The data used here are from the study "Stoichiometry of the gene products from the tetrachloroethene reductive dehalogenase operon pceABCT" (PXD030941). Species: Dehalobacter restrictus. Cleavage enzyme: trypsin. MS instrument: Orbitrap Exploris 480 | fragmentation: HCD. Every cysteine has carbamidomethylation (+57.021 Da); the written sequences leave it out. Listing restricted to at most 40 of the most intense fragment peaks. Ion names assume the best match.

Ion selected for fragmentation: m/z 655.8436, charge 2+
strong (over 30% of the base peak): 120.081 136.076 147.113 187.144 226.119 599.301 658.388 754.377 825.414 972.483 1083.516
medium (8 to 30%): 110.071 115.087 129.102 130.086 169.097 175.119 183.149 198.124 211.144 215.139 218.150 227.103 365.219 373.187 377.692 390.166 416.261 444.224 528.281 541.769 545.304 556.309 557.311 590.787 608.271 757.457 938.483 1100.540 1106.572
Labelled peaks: 147.113 y_1 +K; 218.150 y_2 +A; 365.219 y_3 +F; 528.281 y_4 +Y; 754.377 y_6 +PE; 377.692 y_6++; 825.414 y_7 +A; 972.483 y_8 +F; 1100.540 y_9 +Q; 599.301 y_10++ +P; 211.144 b_2 +LP; 557.311 b_5 +QFA; 129.102 y_1-H2O; 130.086 y_1-NH3; 1083.516 y_9-NH3; 541.769 y_9-H2O++; 590.787 y_10-NH3++; 183.149 a_2; 169.097 internal-AP; 198.124 internal-PQ-CO; 226.119 internal-PQ; 227.103 internal-PE; 373.187 internal-PQF; 390.166 internal-PEY; 444.224 internal-PQFA; 608.271 internal-PEYFA; 120.081 imm F; 136.076 imm Y
Best hit: LPQFAPEYFAK, 99%
Modified residues: none
Bond coverage: 9 of 10
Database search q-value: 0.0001
From protein: Peptide chain release factor 3 (prfC, A0A857DGZ1)
Position in protein: 388-398
Precursor neutral mass: 1309.673 Da